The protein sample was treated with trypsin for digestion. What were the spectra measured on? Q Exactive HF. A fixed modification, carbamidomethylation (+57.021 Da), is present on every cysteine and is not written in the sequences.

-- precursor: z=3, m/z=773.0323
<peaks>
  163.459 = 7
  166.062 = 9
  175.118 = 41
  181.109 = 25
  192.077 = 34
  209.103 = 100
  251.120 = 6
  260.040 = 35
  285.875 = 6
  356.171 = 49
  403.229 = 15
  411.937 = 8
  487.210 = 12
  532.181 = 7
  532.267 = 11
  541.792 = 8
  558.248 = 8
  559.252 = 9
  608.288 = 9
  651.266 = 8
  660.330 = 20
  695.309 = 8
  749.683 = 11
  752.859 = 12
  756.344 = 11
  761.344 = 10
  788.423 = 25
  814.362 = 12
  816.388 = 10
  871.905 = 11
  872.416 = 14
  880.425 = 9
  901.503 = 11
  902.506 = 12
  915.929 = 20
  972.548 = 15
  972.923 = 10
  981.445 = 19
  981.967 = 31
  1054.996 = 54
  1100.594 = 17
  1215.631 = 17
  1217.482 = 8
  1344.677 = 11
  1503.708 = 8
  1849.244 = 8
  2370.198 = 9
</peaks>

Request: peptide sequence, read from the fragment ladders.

For precursor m/z 773.0323 and charge 3+: neutral mass 2316.075 Da.

y series, read from the C-terminus, beginning at water plus a proton (19.018):
y1 175.118: +156.100 = R
y3 403.229: +228.111 = a gap that fits D + L/I, or E + V, or M + P (order open)
y4 532.267: +129.038 = E
y5 660.330: +128.063 = Q
y6 788.423: +128.093 = K
y7 901.503: +113.080 = L/I
y8 972.548: +71.045 = A
y9 1100.594: +128.046 = Q
y10 1215.631: +115.037 = D
y12 1503.708: +288.077 = a gap that fits C(+57.02) + Q (order open)
Spacing between the final y ion and MH+: 813.37 = a gap that this step does not resolve

b series, read from the N-terminus, beginning at a proton (1.007):
b2 209.103: +208.096 = a gap that fits A + H (order open)
b3 356.171: +147.068 = F
b4 487.210: +131.039 = M
b5 558.248: +71.038 = A
b7 814.362: +256.114 = a gap consistent with Q + Q
b(n) 1217.482: +403.120 = a gap that this step does not resolve

Together the steps give {208.096}FMA{256.114}{288.077}DQALKQE{228.111}R, with each open stretch written as its mass. I and L are not distinguished.

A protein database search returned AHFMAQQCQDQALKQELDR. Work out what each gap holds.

AH accounts for the 208.096 gap (calc. 208.096).
QQ accounts for the 256.114 gap (calc. 256.117).
C[+57.0215]Q accounts for the 288.077 gap (calc. 288.089).
LD accounts for the 228.111 gap (calc. 228.111).
The peptide's calculated mass is 2316.074 Da.

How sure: near certain
Ions assigned: 175.118 -> y1; 181.109 -> a2; 209.103 -> b2; 356.171 -> b3; 403.229 -> y3; 487.210 -> b4; 532.181 -> int. QCQD; 532.267 -> y4; 541.792 -> y9-H2O++; 558.248 -> b5; 660.330 -> y5; 788.423 -> y6; 814.362 -> b7; 816.388 -> y13++; 871.905 -> y14-NH3++; 880.425 -> y14++; 901.503 -> y7; 902.506 -> y7 13C; 915.929 -> y15++; 972.548 -> y8; 981.445 -> y16++; 1054.996 -> y17++; 1100.594 -> y9; 1215.631 -> y10; 1217.482 -> b10; 1503.708 -> y12